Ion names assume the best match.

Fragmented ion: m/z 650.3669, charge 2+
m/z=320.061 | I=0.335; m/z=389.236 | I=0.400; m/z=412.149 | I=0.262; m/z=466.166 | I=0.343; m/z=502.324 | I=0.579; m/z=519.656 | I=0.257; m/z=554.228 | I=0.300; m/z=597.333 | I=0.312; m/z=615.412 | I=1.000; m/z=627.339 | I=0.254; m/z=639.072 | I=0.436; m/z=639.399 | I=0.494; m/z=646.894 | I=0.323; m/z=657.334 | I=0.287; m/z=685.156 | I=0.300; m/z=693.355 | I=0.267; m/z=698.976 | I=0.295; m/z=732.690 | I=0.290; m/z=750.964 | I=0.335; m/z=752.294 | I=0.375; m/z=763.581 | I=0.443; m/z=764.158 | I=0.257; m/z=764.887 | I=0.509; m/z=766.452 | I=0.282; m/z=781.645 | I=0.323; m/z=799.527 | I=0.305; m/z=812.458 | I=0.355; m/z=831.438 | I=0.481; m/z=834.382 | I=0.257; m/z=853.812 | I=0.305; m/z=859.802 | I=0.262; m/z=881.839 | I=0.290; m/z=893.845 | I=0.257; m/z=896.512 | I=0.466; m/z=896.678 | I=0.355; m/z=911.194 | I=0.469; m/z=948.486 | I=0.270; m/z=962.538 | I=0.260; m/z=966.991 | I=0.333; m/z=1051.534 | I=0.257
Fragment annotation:
389.24 y3 +EKL
502.32 y4 +I
615.41 y5 +L
799.53 y7 +AL
554.23 b8-H2O
Proposed peptides: {"NGGGGASALLIEKL": "fairly high"}
Theoretical neutral mass: 1298.7194 Da
Mass error: -0.1 ppm
Intensity explained: 18%
From protein: Acetyl-CoA acetyltransferase, mitochondrial (Acat1, Q8QZT1)
Organism: Mus musculus
Order not fixed by the main ion series: N1-S7, A8-L9, E12-L14

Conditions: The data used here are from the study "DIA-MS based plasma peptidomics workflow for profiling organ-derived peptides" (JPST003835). The sample analysed here came from Mus musculus. The sample: material: kidney; extract: endogenous peptide extract. Undigested sample; no protease applied. Run on timsTOF HT.